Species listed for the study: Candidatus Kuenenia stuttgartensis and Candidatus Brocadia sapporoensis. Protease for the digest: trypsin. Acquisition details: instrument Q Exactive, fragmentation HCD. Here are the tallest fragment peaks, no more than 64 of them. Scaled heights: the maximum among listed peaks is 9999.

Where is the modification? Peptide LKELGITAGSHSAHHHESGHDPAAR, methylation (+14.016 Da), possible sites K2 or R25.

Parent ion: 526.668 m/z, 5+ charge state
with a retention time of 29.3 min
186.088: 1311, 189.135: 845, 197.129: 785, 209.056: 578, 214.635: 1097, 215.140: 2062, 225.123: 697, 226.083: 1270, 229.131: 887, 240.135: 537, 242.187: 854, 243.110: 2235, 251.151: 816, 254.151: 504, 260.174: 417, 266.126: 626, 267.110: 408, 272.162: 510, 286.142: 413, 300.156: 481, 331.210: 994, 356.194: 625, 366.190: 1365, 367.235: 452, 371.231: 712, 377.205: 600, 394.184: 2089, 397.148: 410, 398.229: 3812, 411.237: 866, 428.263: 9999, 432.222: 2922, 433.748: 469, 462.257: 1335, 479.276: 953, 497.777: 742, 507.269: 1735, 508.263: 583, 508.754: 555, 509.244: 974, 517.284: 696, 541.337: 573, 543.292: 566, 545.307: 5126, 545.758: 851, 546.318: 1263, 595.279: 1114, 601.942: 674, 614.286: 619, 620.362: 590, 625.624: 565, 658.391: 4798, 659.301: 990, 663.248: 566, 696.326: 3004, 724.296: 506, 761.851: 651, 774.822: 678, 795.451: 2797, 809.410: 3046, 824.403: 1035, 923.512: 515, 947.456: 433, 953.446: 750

A fit to y4(2+) at 214.635, y4 at 428.263 and y8 at 824.403 is obtained with R25 and not with K2. The modification is placed on R25, which gives LKELGITAGSHSAHHHESGHDPAAR[Methyl].

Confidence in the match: strong
Fragment annotation: 428.26: y4, 545.31: b11-H2O(2+), 214.64: y4(2+), 824.40: y8, 331.21: y3, 659.30: y19(3+), 411.24: y4-NH3, 242.19: b2, 545.76: y10(2+), 189.14: y1, 953.45: y9, 371.23: b3, 601.94: y17(3+), 761.85: y14(2+), 614.29: y11(2+), 541.34: b5, 543.29: y5, 625.62: y18(3+), 240.14: int. PAA, 272.16: int. GIT, 254.15: int. GIT-H2O, 300.16: int. ELG, 260.17: y2, 397.15: int. SGHD